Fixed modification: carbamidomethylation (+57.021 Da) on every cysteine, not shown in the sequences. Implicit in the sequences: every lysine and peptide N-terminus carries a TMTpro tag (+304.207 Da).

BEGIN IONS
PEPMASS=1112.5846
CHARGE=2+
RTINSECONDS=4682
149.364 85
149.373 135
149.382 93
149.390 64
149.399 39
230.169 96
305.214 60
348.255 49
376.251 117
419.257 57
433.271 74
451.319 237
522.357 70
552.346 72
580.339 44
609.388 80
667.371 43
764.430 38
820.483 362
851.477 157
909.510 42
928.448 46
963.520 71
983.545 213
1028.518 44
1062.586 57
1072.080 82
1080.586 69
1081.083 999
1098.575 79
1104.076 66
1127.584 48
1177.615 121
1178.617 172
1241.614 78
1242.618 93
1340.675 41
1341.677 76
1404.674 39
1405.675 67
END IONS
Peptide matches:
- AGFSGGM[Oxidation]VVDYPNSAK (0.99)
Mods: oxidation on M7
Elemental formula: C86[13C]14H156N20[15N]4O30S
Precursor error: +2.5 ppm
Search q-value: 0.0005
From protein: 18S rRNA (guanine-N(7))-methyltransferase (BUD23, O43709)
Organism: Homo sapiens
Observed mass: 2223.155 Da
Residues the ladder does not order: G5-M7, P12-N13
Peak annotations: [(305.214, "cleaved tag"), (348.255, "a1"), (376.251, "b1"), (433.271, "b2"), (451.319, "y1"), (522.357, "y2"), (552.346, "a3"), (580.339, "b3"), (609.388, "y3"), (667.371, "b4"), (820.483, "y5"), (928.448, "b7"), (963.520, "b8-CH4SO"), (983.545, "y6"), (1062.586, "b9-CH4SO"), (1080.586, "p-CH4SO^2"), (1098.575, "y7"), (1104.076, "p-NH3^2"), (1177.615, "b10-CH4SO"), (1178.617, "b10-CH4SO+i"), (1241.614, "b10"), (1242.618, "b10+i"), (1340.675, "b11-CH4SO"), (1404.674, "b11"), (1405.675, "b11+i")]

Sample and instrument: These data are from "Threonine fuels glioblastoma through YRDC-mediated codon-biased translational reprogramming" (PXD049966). Sample origin: Homo sapiens. Experimental condition: strain: GSC456; material: glioblastoma stem cells; health: glioblastoma; fraction: 04. Cleavage enzyme: trypsin. Mass spectrometer: Orbitrap Fusion Lumos. Fragmentation method: HCD.